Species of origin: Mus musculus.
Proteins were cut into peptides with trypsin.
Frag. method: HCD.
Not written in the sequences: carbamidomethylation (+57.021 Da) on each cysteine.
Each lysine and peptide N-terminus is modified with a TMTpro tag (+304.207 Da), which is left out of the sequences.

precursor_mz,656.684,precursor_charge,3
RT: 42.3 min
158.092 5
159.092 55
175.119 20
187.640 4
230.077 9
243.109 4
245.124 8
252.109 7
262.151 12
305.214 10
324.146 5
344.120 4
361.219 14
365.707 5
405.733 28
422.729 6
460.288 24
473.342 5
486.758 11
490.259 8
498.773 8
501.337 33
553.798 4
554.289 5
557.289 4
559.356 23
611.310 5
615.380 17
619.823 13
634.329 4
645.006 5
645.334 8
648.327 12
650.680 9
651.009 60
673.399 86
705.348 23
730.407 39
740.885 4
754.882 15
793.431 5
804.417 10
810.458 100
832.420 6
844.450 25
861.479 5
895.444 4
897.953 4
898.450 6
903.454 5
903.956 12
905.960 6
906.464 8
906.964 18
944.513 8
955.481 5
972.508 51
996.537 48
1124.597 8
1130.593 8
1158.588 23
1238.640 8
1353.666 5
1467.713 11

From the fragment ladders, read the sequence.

Precursor (3+) at m/z 656.684: neutral mass 1967.030 Da.

The y ladder begins at 19.018 (water plus a proton) and is read from the C-terminus:
y1 175.119: +156.101 = R
y2 262.151: +87.032 = S
y3 361.219: +99.068 = V
y4 460.288: +99.069 = V
y5 559.356: +99.068 = V
y6 673.399: +114.043 = N
y7 810.458: +137.059 = H
y8 996.537: +186.079 = W
y9 1124.597: +128.060 = Q
y10 1238.640: +114.043 = N
y11 1353.666: +115.026 = D
y12 1467.713: +114.047 = N
Mass difference, last y ion to MH+: 500.32 = a gap that fits P + V, after taking off the terminal +304.21 (order open)

b ions read from the N-terminal end; the starting point is a proton (1.007):
b2 501.337: +500.330 = a gap that fits P + V, after taking off the terminal +304.21 (order open)
b3 615.380: +114.043 = N
b4 730.407: +115.027 = D
b5 844.450: +114.043 = N
b6 972.508: +128.058 = Q
b7 1158.588: +186.080 = W

These steps get as far as {500.330}NDNQWHNVVVSR, leaving the gaps open.

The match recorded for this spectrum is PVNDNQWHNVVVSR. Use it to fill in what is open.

(+304.21)-PV accounts for the 500.330 gap (calc. 500.328).
The peptide's calculated mass is 1967.030 Da.

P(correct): 99%
Fragment ions:
| m/z | ion |
|---|---|
| 175.119 | y1 |
| 262.151 | y2 |
| 361.219 | y3 |
| 460.288 | y4 |
| 559.356 | y5 |
| 673.399 | y6 |
| 810.458 | y7 |
| 405.733 | y7²⁺ |
| 996.537 | y8 |
| 498.773 | y8²⁺ |
| 1124.597 | y9 |
| 1238.640 | y10 |
| 619.823 | y10²⁺ |
| 1353.666 | y11 |
| 1467.713 | y12 |
| 501.337 | b2 |
| 615.380 | b3 |
| 730.407 | b4 |
| 844.450 | b5 |
| 972.508 | b6 |
| 1158.588 | b7 |
| 648.327 | b8²⁺ |
| 705.348 | b9²⁺ |
| 754.882 | b10²⁺ |
| 804.417 | b11²⁺ |
| 158.092 | y1-NH3 |
| 245.124 | y2-NH3 |
| 793.431 | y7-NH3 |
| 490.259 | y8-NH3²⁺ |
| 553.798 | y9-H2O²⁺ |
| 554.289 | y9-NH3²⁺ |
| 611.310 | y10-NH3²⁺ |
| 955.481 | b6-NH3 |
| 473.342 | a2 |
| 944.513 | a6 |
| 1130.593 | a7 |
| 650.680 | precursor-H2O³⁺ |
| 651.009 | precursor-NH3³⁺ |
| 230.077 | int ND |
| 243.109 | int NQ |
| 252.109 | int HN |
| 324.146 | int WH |
| 344.120 | int NDN |
| 159.092 | Imm-W |
| 305.214 | tag ion |